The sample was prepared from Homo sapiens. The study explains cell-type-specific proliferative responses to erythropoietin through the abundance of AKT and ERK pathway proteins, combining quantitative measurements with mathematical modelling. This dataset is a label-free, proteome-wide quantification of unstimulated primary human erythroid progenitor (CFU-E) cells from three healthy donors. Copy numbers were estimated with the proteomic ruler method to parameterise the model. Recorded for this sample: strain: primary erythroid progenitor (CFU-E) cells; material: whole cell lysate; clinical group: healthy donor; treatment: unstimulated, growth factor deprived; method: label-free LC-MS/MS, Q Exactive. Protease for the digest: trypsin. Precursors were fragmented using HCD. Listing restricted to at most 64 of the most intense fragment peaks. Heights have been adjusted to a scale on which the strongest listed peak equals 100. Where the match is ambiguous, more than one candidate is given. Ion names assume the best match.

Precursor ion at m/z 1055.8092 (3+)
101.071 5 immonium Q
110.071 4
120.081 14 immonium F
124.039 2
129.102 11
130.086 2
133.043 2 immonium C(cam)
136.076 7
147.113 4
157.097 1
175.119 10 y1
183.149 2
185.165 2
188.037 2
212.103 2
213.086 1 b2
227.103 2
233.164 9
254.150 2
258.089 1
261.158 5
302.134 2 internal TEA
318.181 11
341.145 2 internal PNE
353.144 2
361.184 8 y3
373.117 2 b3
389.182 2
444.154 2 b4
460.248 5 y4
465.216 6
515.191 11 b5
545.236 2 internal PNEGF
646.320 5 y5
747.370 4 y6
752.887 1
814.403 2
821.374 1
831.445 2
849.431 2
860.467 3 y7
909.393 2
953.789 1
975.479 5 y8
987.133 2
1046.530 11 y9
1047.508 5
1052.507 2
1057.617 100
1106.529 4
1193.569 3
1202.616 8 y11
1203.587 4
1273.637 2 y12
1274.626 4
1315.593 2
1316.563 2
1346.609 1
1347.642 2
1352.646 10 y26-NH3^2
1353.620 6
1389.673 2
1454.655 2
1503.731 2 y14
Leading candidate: DPC[Carbamidomethyl]AAPNEGFC[Carbamidomethyl]SAGVQTEAGVADLTWVGER selected as M+1 [90%]
Calculated mass: 3163.3975 Da
Share of listed intensity explained: 33%
Bonds covered: 15 of 29
Observed mass: 3164.406 Da (M+1 peak)
Stretches of unproven order: D1-P2, P6-Q16, T17-E18, G20-V21, G28-E29